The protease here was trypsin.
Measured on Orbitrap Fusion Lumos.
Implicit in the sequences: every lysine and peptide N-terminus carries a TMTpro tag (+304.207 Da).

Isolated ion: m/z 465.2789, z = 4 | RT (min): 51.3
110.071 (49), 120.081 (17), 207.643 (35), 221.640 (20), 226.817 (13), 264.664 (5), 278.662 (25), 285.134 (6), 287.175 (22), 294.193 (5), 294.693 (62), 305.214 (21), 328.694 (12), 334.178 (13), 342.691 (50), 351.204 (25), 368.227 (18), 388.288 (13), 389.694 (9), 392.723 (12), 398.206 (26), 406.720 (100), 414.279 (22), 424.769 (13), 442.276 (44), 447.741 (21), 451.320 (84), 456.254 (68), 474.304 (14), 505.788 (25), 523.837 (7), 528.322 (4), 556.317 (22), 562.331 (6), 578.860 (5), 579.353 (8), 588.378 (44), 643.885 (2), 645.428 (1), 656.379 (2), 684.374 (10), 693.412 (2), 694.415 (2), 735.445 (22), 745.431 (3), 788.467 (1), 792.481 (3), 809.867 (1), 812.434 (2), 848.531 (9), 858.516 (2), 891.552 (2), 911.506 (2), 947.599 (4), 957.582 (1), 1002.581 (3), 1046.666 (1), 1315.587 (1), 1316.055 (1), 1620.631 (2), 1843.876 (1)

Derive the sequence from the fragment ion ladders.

The neutral mass is 1857.086 Da for the 4+ precursor at m/z 465.2789.

With water plus a proton (19.018) as the starting point, the y ladder from the C-terminus reads:
y1 451.320: +432.302 = K(+304.21)
y2 588.378: +137.058 = H
y3 735.445: +147.067 = F
y4 848.531: +113.086 = L/I
y5 947.599: +99.068 = V
y6 1046.666: +99.067 = V
Interval from the last y ion to the full peptide (MH+): 811.43 = an open gap

b-ion ladder, read starting at the N-terminus, from a single proton (1.007):
b1 442.276: +441.269 = H with the terminal +304.21
b2 556.317: +114.041 = N
b3 684.374: +128.057 = Q
b4 812.434: +128.060 = Q
b5 911.506: +99.072 = V

Match = HNQQVVLFHK, mass (calc.) = 1857.087 Da. Note that the steps do not separate L from I.

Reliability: confident
Fragment ions:
451.320 y1
588.378 y2
294.693 y2^2+
735.445 y3
368.227 y3^2+
848.531 y4
424.769 y4^2+
947.599 y5
474.304 y5^2+
1046.666 y6
523.837 y6^2+
442.276 b1
221.640 b1^2+
556.317 b2
278.662 b2^2+
684.374 b3
342.691 b3^2+
812.434 b4
406.720 b4^2+
911.506 b5
456.254 b5^2+
505.788 b6^2+
562.331 b7^2+
579.353 y7-NH3^2+
334.178 b3-NH3^2+
398.206 b4-NH3^2+
447.741 b5-NH3^2+
414.279 a1
528.322 a2
656.379 a3
285.134 FH internal
110.071 immonium H
120.081 immonium F
305.214 cleaved tag